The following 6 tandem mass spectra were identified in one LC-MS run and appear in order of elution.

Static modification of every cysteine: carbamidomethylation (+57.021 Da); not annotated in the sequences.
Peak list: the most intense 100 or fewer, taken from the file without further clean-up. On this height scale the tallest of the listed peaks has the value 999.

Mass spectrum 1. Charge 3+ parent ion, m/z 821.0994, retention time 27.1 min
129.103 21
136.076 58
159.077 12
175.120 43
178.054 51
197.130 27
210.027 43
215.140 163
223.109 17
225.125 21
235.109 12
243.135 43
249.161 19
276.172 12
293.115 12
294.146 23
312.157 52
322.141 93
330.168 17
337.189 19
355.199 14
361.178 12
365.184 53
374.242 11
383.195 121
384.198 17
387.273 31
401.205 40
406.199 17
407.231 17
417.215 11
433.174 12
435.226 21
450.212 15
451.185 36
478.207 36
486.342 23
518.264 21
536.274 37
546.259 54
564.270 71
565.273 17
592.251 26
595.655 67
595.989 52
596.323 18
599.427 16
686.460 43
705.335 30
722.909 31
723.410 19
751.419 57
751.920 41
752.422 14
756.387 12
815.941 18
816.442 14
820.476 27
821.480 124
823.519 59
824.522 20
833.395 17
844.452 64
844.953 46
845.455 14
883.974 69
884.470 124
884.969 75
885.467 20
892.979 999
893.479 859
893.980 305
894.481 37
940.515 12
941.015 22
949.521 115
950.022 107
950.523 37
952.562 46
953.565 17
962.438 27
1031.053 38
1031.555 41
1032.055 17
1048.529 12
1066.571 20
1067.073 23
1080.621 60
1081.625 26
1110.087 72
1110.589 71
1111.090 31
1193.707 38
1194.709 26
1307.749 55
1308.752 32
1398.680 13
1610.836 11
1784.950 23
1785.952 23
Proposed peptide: EISAYIPGEGHNLQEHSIVLVR [confident, 99%]
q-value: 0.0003
Organism: Kuenenia stuttgartiensis
Order not fixed by the main ion series: E1-I2, L20-V21
Annotation: 136.076 (imm. Y), 159.077 (internal SA), 175.120 (y1+), 215.140 (a2+), 225.125 (b2-H2O+), 235.109 (internal AY), 243.135 (b2+), 312.157 (b3-H2O+), 322.141 (internal SAY), 330.168 (b3+), 383.195 (b4-H2O+), 384.198 (b4-H2O+ 13C), 387.273 (y3+), 401.205 (b4+), 435.226 (internal ISAY), 478.207 (internal PGEGH), 486.342 (y4+), 536.274 (a5+), 546.259 (b5-H2O+), 564.270 (b5+), 565.273 (b5+ 13C), 592.251 (internal PGEGHN), 599.427 (y5+), 686.460 (y6+), 722.909 (y12++), 723.410 (y12++ 13C), 751.419 (y13++), 751.920 (y13++ 13C), 752.422 (y13++ 13C2), 815.941 (y14++), 816.442 (y14++ 13C), 823.519 (y7+), 824.522 (y7+ 13C), 844.452 (y15++), 844.953 (y15++ 13C), 845.455 (y15++ 13C2), 883.974 (y16-H2O++), 884.470 (y16-NH3++), 884.969 (y16-NH3++ 13C), 885.467 (y16-NH3++ 13C2), 892.979 (y16++), 893.479 (y16++ 13C), 893.980 (y16++ 13C2), 894.481 (y16++ 13C3), 940.515 (y17-H2O++), 941.015 (y17-NH3++), 949.521 (y17++), 950.022 (y17++ 13C), 950.523 (y17++ 13C2), 952.562 (y8+), 953.565 (y8+ 13C), 1031.053 (y18++), 1031.555 (y18++ 13C), 1032.055 (y18++ 13C2), 1066.571 (y19++), 1067.073 (y19++ 13C), 1080.621 (y9+), 1081.625 (y9+ 13C), 1110.087 (y20++), 1110.589 (y20++ 13C), 1111.090 (y20++ 13C2), 1193.707 (y10+), 1194.709 (y10+ 13C), 1307.749 (y11+), 1308.752 (y11+ 13C), 1784.950 (y16+), 1785.952 (y16+ 13C)

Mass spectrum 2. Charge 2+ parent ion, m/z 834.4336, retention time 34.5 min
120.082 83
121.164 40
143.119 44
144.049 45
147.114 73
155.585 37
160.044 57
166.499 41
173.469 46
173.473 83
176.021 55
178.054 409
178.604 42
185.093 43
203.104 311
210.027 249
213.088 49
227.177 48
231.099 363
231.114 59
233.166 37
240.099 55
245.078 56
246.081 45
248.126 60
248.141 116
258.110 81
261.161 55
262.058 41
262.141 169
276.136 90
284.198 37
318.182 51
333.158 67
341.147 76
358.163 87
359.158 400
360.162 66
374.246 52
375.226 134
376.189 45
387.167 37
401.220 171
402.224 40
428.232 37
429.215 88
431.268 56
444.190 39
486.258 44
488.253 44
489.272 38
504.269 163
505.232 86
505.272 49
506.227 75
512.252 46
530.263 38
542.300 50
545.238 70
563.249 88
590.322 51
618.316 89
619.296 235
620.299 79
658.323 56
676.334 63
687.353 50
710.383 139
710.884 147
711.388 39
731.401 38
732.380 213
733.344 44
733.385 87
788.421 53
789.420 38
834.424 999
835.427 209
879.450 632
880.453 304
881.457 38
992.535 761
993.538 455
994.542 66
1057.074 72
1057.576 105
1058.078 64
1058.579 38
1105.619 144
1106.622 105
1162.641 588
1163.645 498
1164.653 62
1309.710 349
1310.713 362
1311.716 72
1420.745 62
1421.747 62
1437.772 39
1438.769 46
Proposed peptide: TEQFGIIFLDEIDK [confident, 99%]
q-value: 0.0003
Organism: Kuenenia stuttgartiensis
Order not fixed by the main ion series: T1-E2
Annotation: 120.082 (imm. F), 147.114 (y1+), 203.104 (a2+), 213.088 (b2-H2O+), 227.177 (internal II), 231.099 (b2+), 233.166 (internal IF-CO), 240.099 (internal EQ-H2O), 245.078 (internal DE), 248.141 (internal QF-CO), 258.110 (internal EQ), 261.161 (internal IF), 262.141 (y2+), 276.136 (internal QF), 284.198 (internal GII), 318.182 (internal FGI), 333.158 (internal QFG), 341.147 (b3-H2O+), 358.163 (internal LDE), 359.158 (b3+), 360.162 (b3+ 13C), 374.246 (internal IIF), 375.226 (y3+), 376.189 (internal FLD), 431.268 (internal FGII), 486.258 (y4-H2O+), 488.253 (y8-NH3++), 489.272 (internal IFLD), 504.269 (y4+), 505.232 (internal FLDE), 505.272 (y4+ 13C), 506.227 (b4+), 545.238 (b5-H2O+), 563.249 (b5+), 619.296 (y5+), 620.299 (y5+ 13C), 658.323 (b6-H2O+), 676.334 (b6+), 710.383 (y12-H2O++), 710.884 (y12-H2O++ 13C), 711.388 (y12-H2O++ 13C2), 732.380 (y6+), 733.385 (y6+ 13C), 879.450 (y7+), 880.453 (y7+ 13C), 881.457 (y7+ 13C2), 992.535 (y8+), 993.538 (y8+ 13C), 994.542 (y8+ 13C2), 1105.619 (y9+), 1106.622 (y9+ 13C), 1162.641 (y10+), 1163.645 (y10+ 13C), 1164.653 (y10+ 13C2), 1309.710 (y11+), 1310.713 (y11+ 13C), 1311.716 (y11+ 13C2), 1420.745 (y12-NH3+), 1421.747 (y12-NH3+ 13C), 1437.772 (y12+), 1438.769 (y12+ 13C)

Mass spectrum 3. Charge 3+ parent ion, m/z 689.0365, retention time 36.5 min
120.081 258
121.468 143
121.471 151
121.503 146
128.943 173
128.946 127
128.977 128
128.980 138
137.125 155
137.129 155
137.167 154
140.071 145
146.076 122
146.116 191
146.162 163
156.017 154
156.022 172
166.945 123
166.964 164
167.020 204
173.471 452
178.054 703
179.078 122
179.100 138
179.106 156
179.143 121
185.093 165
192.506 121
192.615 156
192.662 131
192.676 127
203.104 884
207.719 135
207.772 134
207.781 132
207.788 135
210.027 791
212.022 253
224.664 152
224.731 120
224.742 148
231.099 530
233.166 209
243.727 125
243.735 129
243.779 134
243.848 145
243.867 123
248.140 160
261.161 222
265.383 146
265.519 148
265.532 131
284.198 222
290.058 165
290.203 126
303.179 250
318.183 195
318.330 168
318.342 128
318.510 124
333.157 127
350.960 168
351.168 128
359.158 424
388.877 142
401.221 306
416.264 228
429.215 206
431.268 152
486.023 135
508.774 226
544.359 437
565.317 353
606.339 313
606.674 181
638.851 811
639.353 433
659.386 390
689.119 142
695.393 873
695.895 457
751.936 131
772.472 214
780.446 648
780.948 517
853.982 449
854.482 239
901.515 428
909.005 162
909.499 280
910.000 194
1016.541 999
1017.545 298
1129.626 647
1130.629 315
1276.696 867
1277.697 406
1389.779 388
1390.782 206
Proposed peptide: TEQFGIIFLDEIDKIAGR [confident, 99%]
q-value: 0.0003
Organism: Kuenenia stuttgartiensis
Order not fixed by the main ion series: T1-E2, A16-R18
Annotation: 120.081 (imm. F), 203.104 (a2+), 231.099 (b2+), 233.166 (internal IF-CO), 261.161 (internal IF), 284.198 (internal GII), 303.179 (y3+), 318.183 (internal FGI), 333.157 (internal QFG), 359.158 (b3+), 416.264 (y4+), 431.268 (internal FGII), 508.774 (y9++), 544.359 (y5+), 565.317 (y10++), 638.851 (y11++), 639.353 (y11++ 13C), 659.386 (y6+), 695.393 (y12++), 695.895 (y12++ 13C), 751.936 (y13++), 772.472 (y7+), 780.446 (y14++), 780.948 (y14++ 13C), 853.982 (y15++), 854.482 (y15++ 13C), 901.515 (y8+), 909.005 (y16-H2O++), 909.499 (y16-NH3++), 910.000 (y16-NH3++ 13C), 1016.541 (y9+), 1017.545 (y9+ 13C), 1129.626 (y10+), 1130.629 (y10+ 13C), 1276.696 (y11+), 1277.697 (y11+ 13C), 1389.779 (y12+), 1390.782 (y12+ 13C)

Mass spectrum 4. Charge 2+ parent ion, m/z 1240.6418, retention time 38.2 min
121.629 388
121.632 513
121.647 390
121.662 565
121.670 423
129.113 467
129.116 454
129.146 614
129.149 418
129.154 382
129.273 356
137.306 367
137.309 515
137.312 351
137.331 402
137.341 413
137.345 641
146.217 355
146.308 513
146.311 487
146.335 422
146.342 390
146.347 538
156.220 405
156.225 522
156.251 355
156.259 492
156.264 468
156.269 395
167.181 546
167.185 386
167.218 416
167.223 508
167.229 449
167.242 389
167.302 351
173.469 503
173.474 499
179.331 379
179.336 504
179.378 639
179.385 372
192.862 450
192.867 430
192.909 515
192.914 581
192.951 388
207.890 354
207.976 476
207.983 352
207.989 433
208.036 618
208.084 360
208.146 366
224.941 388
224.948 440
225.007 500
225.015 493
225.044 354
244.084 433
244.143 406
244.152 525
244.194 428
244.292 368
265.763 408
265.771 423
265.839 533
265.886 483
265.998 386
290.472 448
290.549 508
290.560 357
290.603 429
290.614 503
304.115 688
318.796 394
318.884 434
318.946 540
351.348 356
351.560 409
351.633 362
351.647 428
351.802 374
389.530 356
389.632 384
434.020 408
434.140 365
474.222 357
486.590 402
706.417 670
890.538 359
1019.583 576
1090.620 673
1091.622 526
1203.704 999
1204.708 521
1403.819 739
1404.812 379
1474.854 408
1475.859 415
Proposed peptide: TSDVAGDGTTTATVLAEAIFLEGLK [fairly confident, 90%]
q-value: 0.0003
Order not fixed by the main ion series: T1-D3, V4-A5, G6-T11, T13-V14, A18-I19, F20-K25
Annotation: 304.115 (b3+), 474.222 (b5+), 706.417 (y6+), 890.538 (y8+), 1019.583 (y9+), 1090.620 (y10+), 1091.622 (y10+ 13C), 1203.704 (y11+), 1204.708 (y11+ 13C), 1403.819 (y13+), 1404.812 (y13+ 13C), 1474.854 (y14+), 1475.859 (y14+ 13C)

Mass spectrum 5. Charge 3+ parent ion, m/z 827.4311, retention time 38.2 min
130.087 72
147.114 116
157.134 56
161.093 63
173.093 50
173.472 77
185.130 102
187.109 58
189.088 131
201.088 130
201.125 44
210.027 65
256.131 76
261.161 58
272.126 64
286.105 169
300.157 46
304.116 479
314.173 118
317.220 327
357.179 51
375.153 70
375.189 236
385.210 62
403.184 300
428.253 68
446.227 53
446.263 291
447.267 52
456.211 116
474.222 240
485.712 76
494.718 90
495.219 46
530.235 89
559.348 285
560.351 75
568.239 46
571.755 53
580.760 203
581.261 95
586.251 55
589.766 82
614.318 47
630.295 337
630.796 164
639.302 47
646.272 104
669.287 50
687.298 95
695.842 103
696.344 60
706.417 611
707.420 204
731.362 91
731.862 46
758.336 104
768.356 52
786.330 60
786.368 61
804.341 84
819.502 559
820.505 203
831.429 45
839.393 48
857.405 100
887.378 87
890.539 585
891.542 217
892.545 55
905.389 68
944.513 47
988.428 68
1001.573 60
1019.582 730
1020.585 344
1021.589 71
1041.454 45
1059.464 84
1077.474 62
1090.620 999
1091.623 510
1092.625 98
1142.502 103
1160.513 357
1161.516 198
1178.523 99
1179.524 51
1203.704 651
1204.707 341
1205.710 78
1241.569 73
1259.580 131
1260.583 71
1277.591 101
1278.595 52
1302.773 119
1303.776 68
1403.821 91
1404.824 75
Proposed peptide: TSDVAGDGTTTATVLAEAIFLEGLK [confident, 99%]
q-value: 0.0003
Order not fixed by the main ion series: T1-S2, G6-D7, G8-T9, T11-A12, G23-L24
Annotation: 130.087 (y1-NH3+), 147.114 (y1+), 157.134 (internal LA-CO), 161.093 (a2+), 173.093 (internal TA), 185.130 (internal LA), 189.088 (b2+), 201.088 (internal AE), 201.125 (internal TV), 261.161 (internal IF), 272.126 (internal AEA), 286.105 (b3-H2O+), 300.157 (internal LEG), 304.116 (b3+), 314.173 (internal LAE), 317.220 (y3+), 375.153 (internal DGTT), 375.189 (a4+), 385.210 (internal LAEA), 403.184 (b4+), 428.253 (y4-H2O+), 446.227 (a5+), 446.263 (y4+), 447.267 (y4+ 13C), 456.211 (b5-H2O+), 474.222 (b5+), 559.348 (y5+), 560.351 (y5+ 13C), 646.272 (b7+), 706.417 (y6+), 707.420 (y6+ 13C), 786.330 (b9-H2O+), 804.341 (b9+), 819.502 (y7+), 820.505 (y7+ 13C), 887.378 (b10-H2O+), 890.539 (y8+), 891.542 (y8+ 13C), 892.545 (y8+ 13C2), 905.389 (b10+), 988.428 (b11-H2O+), 1001.573 (y9-H2O+), 1019.582 (y9+), 1020.585 (y9+ 13C), 1021.589 (y9+ 13C2), 1059.464 (b12-H2O+), 1077.474 (b12+), 1090.620 (y10+), 1091.623 (y10+ 13C), 1092.625 (y10+ 13C2), 1160.513 (b13-H2O+), 1161.516 (b13-H2O+ 13C), 1178.523 (b13+), 1179.524 (b13+ 13C), 1203.704 (y11+), 1204.707 (y11+ 13C), 1205.710 (y11+ 13C2), 1259.580 (b14-H2O+), 1260.583 (b14-H2O+ 13C), 1277.591 (b14+), 1278.595 (b14+ 13C), 1302.773 (y12+), 1303.776 (y12+ 13C), 1403.821 (y13+), 1404.824 (y13+ 13C)

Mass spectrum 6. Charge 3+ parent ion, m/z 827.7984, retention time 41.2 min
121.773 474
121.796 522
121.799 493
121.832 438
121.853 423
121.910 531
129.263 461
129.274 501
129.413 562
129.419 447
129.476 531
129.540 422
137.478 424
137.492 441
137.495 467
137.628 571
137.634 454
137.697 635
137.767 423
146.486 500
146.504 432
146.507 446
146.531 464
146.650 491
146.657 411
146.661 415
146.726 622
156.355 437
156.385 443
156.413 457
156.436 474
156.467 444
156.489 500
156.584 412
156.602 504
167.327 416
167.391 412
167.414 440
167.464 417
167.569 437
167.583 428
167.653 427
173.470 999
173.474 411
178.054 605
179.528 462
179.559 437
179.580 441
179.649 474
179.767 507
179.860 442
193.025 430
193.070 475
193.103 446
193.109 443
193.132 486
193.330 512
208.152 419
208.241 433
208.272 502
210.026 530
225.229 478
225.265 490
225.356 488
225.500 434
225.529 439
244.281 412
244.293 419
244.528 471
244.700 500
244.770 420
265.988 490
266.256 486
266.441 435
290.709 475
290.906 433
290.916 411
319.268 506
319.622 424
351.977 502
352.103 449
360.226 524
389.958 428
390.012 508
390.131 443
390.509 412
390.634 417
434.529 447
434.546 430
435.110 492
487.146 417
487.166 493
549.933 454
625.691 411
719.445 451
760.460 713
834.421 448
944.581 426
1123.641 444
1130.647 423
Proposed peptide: SGKPLLVIAEDVEGEALSTLVVNK [fairly confident, 90%]
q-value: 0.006
Organism: Kuenenia stuttgartiensis
Order not fixed by the main ion series: S1-D11, V12-E13, G14-E15, A16-L17, S18-V21, V22-K24
Annotation: 360.226 (y3+), 760.460 (y7+), 944.581 (y9+), 1123.641 (b11+), 1130.647 (y11+)

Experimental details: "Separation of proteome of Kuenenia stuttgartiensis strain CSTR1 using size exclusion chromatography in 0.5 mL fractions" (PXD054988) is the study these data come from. Species sampled: Candidatus Kuenenia stuttgartensis. enzyme=trypsin. Acquisition details: instrument Orbitrap Fusion, fragmentation HCD.